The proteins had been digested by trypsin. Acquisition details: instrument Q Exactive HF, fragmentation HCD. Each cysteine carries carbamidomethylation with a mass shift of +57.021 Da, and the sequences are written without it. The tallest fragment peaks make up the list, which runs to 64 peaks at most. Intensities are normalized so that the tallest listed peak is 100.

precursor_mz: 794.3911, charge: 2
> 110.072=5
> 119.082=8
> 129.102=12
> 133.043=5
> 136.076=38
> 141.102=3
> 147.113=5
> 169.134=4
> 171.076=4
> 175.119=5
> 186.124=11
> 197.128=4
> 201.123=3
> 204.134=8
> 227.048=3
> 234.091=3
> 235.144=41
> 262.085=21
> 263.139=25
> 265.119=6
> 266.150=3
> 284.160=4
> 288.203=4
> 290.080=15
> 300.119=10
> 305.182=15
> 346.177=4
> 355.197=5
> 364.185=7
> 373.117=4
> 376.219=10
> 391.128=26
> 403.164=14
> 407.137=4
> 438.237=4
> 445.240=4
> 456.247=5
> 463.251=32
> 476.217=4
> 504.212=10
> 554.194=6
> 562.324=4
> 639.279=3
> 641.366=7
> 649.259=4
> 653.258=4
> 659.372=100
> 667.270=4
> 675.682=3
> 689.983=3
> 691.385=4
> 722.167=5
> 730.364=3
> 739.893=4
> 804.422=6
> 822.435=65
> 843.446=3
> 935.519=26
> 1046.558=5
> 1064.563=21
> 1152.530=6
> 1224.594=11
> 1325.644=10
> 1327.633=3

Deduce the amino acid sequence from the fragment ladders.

Since the precursor at m/z 794.3911 has charge 2+, its neutral mass is 1586.768 Da.

The y-ion series, read from the C-terminus, with a start of 19.018 (water plus a proton):
y1 147.113: +128.095 = K
y2 204.134: +57.021 = G
y3 305.182: +101.048 = T
y4 376.219: +71.037 = A
y5 463.251: +87.032 = S
y6 562.324: +99.073 = V
y7 659.372: +97.048 = P
y8 822.435: +163.063 = Y
y9 935.519: +113.084 = L/I
y10 1064.563: +129.044 = E
y11 1224.594: +160.031 = C(+57.02)
y12 1325.644: +101.050 = T
Last y ion to MH+: 262.13 = maybe V + Y; order not shown

b ladder (N-terminus first), start = proton (1.007):
b2 263.139: +262.132 = maybe V + Y; order not shown
b3 364.185: +101.046 = T
b5 653.258: +289.073 = maybe C(+57.02) + E; order not shown

That gives [gap 262.132]TCELYPVSATGK; these steps do not settle the rest. Leu and Ile weigh the same, so both are written L.

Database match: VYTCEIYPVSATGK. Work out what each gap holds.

VY weighs 262.132, for the gap of 262.132.
Total: 1586.765 Da calculated, 1586.768 Da from the precursor.

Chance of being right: 99%
Annotated peaks: 659.372: y_7, 822.435: y_8, 235.144: a_2, 136.076: Y immonium, 463.251: y_5, 935.519: y_9, 391.128: internal-TCE, 263.139: b_2, 1064.563: y_10, 262.085: internal-TC, 290.080: internal-CE, 305.182: y_3, 403.164: internal-CEI, 129.102: y_1-H2O, 186.124: y_2-H2O, 1224.594: y_11, 1325.644: y_12, 376.219: y_4, 504.212: internal-TCEI, 204.134: y_2, 364.185: b_3, 641.366: y_7-H2O, 804.422: y_8-H2O, 554.194: internal-YTCE, 265.119: internal-YT, 355.197: internal-PVSA, 456.247: internal-PVSAT, 147.113: y_1, 133.043: C(cam) immonium, 1046.558: y_10-H2O, 373.117: internal-TCE-H2O, 197.128: internal-PV, 562.324: y_6, 346.177: b_3-H2O, 284.160: internal-PVS, 169.134: internal-PV-CO, 445.240: y_5-H2O, 653.258: b_5, 234.091: internal-TC-CO, 266.150: internal-PVS-H2O